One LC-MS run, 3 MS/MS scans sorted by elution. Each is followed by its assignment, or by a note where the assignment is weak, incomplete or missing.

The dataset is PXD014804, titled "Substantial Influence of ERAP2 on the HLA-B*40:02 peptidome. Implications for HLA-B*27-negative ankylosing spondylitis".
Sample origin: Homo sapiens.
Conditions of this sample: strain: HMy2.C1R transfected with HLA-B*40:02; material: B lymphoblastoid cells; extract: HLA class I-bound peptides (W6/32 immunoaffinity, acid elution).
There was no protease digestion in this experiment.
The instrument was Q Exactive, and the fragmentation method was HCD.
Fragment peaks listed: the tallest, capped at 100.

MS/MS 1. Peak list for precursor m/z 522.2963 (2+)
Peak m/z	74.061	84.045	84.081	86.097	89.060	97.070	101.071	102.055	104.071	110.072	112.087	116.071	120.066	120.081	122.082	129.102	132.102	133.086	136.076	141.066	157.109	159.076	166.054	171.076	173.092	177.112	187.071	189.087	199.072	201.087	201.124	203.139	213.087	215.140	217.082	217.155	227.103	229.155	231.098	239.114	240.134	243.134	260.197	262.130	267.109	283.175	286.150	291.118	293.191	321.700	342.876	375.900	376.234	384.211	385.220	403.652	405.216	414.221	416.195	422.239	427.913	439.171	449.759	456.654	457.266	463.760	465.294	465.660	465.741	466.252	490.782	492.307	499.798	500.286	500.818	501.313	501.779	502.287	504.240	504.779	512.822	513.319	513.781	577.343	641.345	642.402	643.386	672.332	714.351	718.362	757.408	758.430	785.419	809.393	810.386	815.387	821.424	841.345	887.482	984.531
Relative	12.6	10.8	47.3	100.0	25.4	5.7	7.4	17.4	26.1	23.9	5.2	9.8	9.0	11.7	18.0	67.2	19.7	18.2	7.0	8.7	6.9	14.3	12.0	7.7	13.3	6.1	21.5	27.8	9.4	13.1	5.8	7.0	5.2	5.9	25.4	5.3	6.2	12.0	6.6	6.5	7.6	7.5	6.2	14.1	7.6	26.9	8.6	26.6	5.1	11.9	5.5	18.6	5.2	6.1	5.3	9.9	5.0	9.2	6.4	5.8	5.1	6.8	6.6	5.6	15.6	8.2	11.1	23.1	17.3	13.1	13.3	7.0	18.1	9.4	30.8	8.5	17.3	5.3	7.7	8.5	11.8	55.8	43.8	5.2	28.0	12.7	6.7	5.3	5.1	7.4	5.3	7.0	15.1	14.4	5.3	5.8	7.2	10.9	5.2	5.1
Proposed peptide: unknown

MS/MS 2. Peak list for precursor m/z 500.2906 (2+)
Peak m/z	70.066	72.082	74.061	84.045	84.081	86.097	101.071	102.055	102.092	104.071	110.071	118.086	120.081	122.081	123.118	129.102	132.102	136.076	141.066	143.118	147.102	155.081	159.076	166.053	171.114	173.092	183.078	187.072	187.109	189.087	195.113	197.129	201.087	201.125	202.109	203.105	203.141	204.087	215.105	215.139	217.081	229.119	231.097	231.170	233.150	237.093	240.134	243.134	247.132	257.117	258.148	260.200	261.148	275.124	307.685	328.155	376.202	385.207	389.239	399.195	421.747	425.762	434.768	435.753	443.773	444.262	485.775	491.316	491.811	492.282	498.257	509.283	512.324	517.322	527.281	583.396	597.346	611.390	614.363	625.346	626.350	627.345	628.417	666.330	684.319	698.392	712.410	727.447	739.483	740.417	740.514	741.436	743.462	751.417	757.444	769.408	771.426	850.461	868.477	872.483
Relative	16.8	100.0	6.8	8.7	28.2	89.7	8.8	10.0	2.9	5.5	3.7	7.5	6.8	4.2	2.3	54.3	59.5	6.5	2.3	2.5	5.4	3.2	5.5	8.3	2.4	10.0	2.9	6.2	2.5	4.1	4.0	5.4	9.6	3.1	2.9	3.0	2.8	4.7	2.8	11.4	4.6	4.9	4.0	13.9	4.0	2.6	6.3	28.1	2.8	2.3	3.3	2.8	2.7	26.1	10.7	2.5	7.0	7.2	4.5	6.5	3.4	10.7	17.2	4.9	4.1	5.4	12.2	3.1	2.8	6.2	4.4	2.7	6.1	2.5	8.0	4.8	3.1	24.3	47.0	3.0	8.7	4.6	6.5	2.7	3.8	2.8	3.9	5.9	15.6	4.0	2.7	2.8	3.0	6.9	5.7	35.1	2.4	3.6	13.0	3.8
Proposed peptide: unknown

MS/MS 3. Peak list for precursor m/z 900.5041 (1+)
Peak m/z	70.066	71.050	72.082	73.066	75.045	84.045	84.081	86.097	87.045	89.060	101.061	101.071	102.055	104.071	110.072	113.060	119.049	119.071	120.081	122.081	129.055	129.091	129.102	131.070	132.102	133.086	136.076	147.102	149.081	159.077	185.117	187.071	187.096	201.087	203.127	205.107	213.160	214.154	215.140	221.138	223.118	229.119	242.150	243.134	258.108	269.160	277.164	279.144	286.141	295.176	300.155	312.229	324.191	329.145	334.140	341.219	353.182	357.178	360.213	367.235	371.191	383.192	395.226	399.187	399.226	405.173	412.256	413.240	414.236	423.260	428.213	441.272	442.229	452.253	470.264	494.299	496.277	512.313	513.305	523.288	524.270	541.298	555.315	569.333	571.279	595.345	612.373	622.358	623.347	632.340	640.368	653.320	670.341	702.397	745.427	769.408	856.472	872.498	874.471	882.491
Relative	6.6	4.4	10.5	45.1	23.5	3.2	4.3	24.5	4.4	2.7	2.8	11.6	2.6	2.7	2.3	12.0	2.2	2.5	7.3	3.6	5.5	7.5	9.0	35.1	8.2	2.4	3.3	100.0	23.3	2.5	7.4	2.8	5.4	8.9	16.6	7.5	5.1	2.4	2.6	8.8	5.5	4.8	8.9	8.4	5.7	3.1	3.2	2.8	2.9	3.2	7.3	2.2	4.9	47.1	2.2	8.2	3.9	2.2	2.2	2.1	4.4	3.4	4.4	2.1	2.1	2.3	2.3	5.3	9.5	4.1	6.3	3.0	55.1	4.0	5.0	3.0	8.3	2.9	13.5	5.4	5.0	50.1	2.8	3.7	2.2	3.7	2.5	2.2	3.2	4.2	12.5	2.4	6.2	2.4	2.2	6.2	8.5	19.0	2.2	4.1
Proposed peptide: LEAVGAVEL
Conf.: favoured
Other possibilities: LDAGIVAEL [outside chance]; AEQLVVEL [outside chance]
Assigned peaks, assuming the first:
- 132.102: y1
- 360.213: y3
- 243.134: b2
- 413.240: b4
- 470.264: b5
- 541.298: b6
- 640.368: b7
- 769.408: b8
- 569.333: y6-H2O
- 395.226: b4-H2O
- 452.253: b5-H2O
- 523.288: b6-H2O
- 622.358: b7-H2O
- 215.140: a2
- 513.305: a6
- 612.373: a7
- 882.491: p-H2O
- 72.082: immonium V
- 84.045: immonium E-H2O
- 86.097: immonium L/I
- 102.055: immonium E